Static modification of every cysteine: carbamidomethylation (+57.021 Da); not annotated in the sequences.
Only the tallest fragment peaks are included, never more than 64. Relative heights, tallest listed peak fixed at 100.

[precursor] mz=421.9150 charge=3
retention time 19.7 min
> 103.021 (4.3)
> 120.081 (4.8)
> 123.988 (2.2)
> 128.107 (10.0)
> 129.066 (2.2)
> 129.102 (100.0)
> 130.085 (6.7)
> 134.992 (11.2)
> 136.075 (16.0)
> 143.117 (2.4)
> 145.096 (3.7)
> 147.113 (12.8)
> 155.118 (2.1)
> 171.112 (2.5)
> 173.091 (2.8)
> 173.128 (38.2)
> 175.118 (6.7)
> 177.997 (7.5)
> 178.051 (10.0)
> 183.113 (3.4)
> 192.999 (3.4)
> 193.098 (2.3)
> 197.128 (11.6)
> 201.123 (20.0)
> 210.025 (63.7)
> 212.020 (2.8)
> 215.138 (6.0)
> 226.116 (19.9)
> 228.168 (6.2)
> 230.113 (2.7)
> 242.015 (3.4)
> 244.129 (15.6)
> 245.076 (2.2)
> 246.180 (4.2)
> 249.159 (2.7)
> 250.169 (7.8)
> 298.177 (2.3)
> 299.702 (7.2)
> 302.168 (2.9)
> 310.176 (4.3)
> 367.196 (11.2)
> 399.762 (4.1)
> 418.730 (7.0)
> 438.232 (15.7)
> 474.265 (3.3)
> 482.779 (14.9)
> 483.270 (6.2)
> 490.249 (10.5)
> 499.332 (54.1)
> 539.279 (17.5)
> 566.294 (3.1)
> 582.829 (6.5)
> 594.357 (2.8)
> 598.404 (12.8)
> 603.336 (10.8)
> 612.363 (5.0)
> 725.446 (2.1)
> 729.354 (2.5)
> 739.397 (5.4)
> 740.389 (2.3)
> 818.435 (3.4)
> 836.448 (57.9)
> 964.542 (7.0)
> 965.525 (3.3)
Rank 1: VTVKPSITAGYK
Estimated confidence: firm, 99%
PTMs: none | Order not shown by the fragments: none
Labelled peaks: 129.102 y1-H2O | 130.085 y1-NH3 | 136.075 Imm-Y | 147.113 y1 | 173.128 a2 | 183.113 b2-H2O | 201.123 b2 | 230.113 int TAG | 298.177 b6-NH3++ | 302.168 int SIT | 310.176 y2 | 367.196 y3 | 418.730 y8++ | 438.232 y4 | 474.265 y9-NH3++ | 482.779 y9++ | 539.279 y5 | 582.829 y11++ | 594.357 b6-H2O | 612.363 b6 | 725.446 b7 | 739.397 y7 | 818.435 y8-H2O | 836.448 y8 | 964.542 y9

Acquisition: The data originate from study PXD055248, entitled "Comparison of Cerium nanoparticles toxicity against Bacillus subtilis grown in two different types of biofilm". This sample is of Bacillus subtilis origin. Experimental condition: strain: NCIB3610. Enzymatic digestion was performed using trypsin. Spectra were acquired on Q Exactive.